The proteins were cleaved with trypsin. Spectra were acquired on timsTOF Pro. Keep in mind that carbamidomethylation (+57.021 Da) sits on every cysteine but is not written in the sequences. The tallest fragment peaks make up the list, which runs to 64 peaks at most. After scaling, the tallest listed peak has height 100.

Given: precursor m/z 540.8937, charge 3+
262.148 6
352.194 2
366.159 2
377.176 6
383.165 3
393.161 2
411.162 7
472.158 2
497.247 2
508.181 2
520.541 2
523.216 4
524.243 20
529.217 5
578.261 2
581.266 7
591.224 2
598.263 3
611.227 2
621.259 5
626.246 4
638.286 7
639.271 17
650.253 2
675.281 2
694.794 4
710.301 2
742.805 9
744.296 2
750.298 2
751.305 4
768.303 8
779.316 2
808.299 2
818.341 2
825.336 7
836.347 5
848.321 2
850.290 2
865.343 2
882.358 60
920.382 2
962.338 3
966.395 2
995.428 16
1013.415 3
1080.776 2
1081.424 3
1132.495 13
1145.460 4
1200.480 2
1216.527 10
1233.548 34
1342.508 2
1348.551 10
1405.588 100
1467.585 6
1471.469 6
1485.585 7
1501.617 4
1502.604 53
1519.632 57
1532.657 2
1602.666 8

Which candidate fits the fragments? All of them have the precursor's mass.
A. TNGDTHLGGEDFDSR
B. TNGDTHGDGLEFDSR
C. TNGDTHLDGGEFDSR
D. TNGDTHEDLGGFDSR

Best fit: A
Counting the matched b and y ions gives 14 for A, 10 for B, 12 for C and 12 for D.

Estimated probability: 90%
Fragment matches:
262.148  y2
352.194  internal THL
377.176  y3
411.162  internal GDTH
472.158  b5-NH3
524.243  y4
621.259  y5-H2O
626.246  b6
639.271  y5
694.794  y13-NH3^2
750.298  y6-H2O
751.305  y14-H2O^2
768.303  y6
779.316  b8-NH3
808.299  y7-NH3
825.336  y7
836.347  b9-NH3
865.343  y8-NH3
882.358  y8
995.428  y9
1132.495  y10
1216.527  y11-NH3
1233.548  y11
1342.508  b13-NH3
1348.551  y12
1405.588  y13
1501.617  y14-H2O
1502.604  y14-NH3
1519.632  y14